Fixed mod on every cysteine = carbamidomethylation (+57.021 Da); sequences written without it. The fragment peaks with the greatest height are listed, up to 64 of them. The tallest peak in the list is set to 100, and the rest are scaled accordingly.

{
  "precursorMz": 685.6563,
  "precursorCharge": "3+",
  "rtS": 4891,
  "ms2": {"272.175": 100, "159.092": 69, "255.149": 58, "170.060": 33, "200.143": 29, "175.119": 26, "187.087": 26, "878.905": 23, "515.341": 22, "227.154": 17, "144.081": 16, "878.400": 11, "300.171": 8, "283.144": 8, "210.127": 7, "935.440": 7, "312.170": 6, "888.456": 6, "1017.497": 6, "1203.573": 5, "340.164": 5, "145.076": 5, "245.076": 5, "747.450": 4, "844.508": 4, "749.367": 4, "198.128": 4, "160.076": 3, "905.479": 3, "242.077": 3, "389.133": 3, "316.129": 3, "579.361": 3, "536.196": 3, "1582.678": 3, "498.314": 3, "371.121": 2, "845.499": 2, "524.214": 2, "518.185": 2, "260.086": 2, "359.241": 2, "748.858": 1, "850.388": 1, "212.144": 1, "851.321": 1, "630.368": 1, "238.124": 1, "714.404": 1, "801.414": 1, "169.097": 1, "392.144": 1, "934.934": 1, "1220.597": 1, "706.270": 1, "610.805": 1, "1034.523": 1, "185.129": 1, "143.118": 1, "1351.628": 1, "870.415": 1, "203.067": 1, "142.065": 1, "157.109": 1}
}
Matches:
- WIGSDEFWESSTDALRR (99%)
Chemical formula: C91H131N25O30 | Error: -1.1 ppm | Intensity explained: 50% | Bond coverage: 9 of 16 | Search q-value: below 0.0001 | Observed mass: 2053.947 Da
What each peak is: 175.119 y1, 515.341 y4, 630.368 y5, 905.479 y8, 1034.523 y9, 1220.597 y10, 610.805 y10++, 748.858 y12++, 878.400 y15++, 934.934 y16++, 300.171 b2, 157.109 y1-H2O, 498.314 y4-NH3, 801.414 y7-NH3, 888.456 y8-NH3, 1017.497 y9-NH3, 1203.573 y10-NH3, 272.175 a2, 185.129 internal AL, 203.067 internal SD, 242.077 internal GSD-H2O, 245.076 internal DE, 260.086 internal GSD, 316.129 internal WE, 389.133 internal GSDE, 392.144 internal DEF, 159.092 imm. W

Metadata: Sample source (organism): Microbacterium sp. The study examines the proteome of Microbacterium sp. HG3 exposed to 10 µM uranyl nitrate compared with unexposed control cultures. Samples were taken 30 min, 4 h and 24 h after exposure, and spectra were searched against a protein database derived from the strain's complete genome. Experimental condition: strain: HG3. Digestion enzyme: trypsin. Mass spectrometer used: Q Exactive HF.